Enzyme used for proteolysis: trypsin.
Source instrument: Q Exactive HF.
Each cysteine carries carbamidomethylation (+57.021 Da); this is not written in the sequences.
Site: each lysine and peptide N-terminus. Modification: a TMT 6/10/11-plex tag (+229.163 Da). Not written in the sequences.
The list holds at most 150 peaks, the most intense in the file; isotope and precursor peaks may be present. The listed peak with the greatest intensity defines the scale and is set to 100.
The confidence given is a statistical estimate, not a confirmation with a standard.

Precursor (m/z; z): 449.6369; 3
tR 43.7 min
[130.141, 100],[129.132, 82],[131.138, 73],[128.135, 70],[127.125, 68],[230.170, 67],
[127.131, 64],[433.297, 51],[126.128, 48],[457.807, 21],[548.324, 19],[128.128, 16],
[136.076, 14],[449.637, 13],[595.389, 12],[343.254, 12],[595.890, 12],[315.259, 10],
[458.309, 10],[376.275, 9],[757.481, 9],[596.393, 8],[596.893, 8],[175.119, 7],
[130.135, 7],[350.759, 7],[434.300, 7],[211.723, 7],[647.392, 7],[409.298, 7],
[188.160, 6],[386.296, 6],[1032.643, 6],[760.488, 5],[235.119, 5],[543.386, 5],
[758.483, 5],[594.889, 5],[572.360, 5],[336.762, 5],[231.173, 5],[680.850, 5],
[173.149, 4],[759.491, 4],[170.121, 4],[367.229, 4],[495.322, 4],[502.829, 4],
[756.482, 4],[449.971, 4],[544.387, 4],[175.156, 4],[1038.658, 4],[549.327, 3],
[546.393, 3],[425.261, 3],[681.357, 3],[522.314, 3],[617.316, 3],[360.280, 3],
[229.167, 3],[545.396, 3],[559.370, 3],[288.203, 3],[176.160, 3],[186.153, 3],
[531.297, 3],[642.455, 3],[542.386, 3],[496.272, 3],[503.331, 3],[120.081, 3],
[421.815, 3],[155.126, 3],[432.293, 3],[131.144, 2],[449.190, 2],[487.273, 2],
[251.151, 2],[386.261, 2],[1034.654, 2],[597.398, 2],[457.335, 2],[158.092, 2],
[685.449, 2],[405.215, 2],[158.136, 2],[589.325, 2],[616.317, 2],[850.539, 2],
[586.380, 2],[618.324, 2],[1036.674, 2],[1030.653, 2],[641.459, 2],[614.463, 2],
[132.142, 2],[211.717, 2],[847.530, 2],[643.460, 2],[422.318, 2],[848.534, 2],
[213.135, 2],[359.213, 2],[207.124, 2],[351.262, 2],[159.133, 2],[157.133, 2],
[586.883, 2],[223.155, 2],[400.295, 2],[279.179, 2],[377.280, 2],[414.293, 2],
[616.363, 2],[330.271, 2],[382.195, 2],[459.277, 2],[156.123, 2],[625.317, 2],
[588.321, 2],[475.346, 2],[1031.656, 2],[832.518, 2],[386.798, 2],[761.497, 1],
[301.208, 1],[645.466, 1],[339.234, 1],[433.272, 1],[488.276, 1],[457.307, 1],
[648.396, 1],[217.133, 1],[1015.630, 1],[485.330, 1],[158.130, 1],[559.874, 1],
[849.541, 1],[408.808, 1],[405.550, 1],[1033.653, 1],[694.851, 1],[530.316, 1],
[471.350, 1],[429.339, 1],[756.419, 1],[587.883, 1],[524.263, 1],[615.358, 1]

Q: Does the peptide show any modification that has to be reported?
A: The answer is no.

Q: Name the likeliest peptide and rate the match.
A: IKVYLPR (good)

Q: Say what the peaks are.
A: 175.119 is y1 | 548.324 is y4 | 647.392 is y5 | 502.829 is y6++ | 343.254 is b1 | 350.759 is b2++ | 400.295 is b3++ | 158.092 is y1-NH3 | 531.297 is y4-NH3 | 315.259 is a1 | 449.637 is parent+++ | 136.076 is immonium Y | 230.170 is whole tag | 126.128 is reporter | 127.125 is reporter | 127.131 is reporter | 128.128 is reporter | 128.135 is reporter | 129.132 is reporter | 130.135 is reporter | 130.141 is reporter | 131.138 is reporter | 131.144 is reporter | 132.142 is reporter M+1 | 231.173 is whole tag M+1 | 351.262 is b2++ M+1 | 449.971 is parent+++ M+1 | 503.331 is y6++ M+1 | 549.327 is y4 M+1 | 648.396 is y5 M+1

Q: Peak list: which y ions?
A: y1, y4, y5 and y6.

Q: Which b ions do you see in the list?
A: b1, b2 and b3.